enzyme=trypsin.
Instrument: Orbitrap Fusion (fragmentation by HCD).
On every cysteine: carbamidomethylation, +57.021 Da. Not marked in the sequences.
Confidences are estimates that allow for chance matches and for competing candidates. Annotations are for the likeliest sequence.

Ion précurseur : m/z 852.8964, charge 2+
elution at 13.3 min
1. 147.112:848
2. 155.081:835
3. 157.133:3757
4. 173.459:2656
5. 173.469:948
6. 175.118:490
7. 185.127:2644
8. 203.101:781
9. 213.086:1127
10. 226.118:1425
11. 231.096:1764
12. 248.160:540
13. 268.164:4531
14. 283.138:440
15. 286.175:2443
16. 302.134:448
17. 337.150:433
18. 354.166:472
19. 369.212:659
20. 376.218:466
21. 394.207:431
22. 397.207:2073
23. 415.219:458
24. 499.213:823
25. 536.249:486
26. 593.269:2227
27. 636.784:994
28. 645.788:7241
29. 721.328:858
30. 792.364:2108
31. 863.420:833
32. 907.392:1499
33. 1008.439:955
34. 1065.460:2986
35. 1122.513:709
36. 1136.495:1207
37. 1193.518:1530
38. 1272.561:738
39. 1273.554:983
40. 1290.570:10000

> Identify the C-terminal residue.
Lysine (K)

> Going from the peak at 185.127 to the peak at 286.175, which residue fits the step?
Measured gap 101.048 versus residue mass 101.048: a match to threonine (T).

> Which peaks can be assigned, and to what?
147.112 y1 +K, 248.160 y2 +T, 376.218 y3 +Q, 536.249 y4 +C, 593.269 y5 +G, 721.328 y6 +Q, 792.364 y7 +A, 907.392 y8 +D, 1008.439 y9 +T, 1065.460 y10 +G, 1136.495 y11 +A, 1193.518 y12 +G, 1290.570 y13 +P, 645.788 y13²⁺, 185.127 b2 +AL, 286.175 b3 +T, 415.219 b4 +E, 1272.561 y13-H2O, 1273.554 y13-NH3, 636.784 y13-H2O²⁺, 268.164 b3-H2O, 397.207 b4-H2O, 157.133 a2, 155.081 int(PG), 203.101 int(TE-CO), 213.086 int(TE-H2O), 226.118 int(PGA), 231.096 int(TE), 283.138 int(PGAG), 499.213 int(PGAGTD)

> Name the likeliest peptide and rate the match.
ALTEPGAGTDAQGCQTK - 0.99

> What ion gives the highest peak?
m/z 1290.570 is identified as y13, representing the last 13 residues (PGAGTDAQGCQTK), charge 1+.

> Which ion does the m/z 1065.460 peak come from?
The peak at m/z 1065.460 is assigned to y10, which represents the last 10 residues (GTDAQGCQTK), charge 1+.

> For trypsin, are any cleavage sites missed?
No.